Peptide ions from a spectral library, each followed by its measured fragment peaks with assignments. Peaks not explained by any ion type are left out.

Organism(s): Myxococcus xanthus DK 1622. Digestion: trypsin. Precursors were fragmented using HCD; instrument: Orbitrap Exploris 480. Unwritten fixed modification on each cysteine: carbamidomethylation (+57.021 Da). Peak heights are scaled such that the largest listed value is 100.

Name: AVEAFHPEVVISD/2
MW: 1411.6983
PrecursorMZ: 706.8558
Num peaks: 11
326.168 3 int(PEV)
334.163 8 y3
490.746 4 b9++
518.259 4 b5
655.320 28 b6
980.484 45 b9
1051.558 6 a10
1079.550 100 b10
1113.554 5 y10
1192.631 39 b11
1242.593 4 y11
Reliability: very high

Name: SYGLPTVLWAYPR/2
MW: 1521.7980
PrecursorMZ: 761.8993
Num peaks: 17
251.103 25 b2
272.173 7 y2
280.166 4 int(PTV-H2O)
298.176 4 int(PTV)
308.124 73 b3
393.212 13 a4
421.210 6 b4
435.234 4 y3
506.272 8 y4
551.809 13 y9++
619.319 3 b6
692.354 14 y5
805.431 14 y6
904.507 7 y7
1005.554 8 y8
1102.604 100 y9
1272.711 9 y11
Reliability: high

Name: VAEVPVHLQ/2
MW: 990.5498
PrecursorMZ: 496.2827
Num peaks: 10
297.175 16 y5++
300.156 46 b3
334.189 15 int(PVH)
397.220 39 y3
447.270 16 int(PVHL)
593.341 100 y5
692.410 23 y6
803.448 8 y7-H2O
821.452 29 y7
892.489 28 y8
Reliability: very high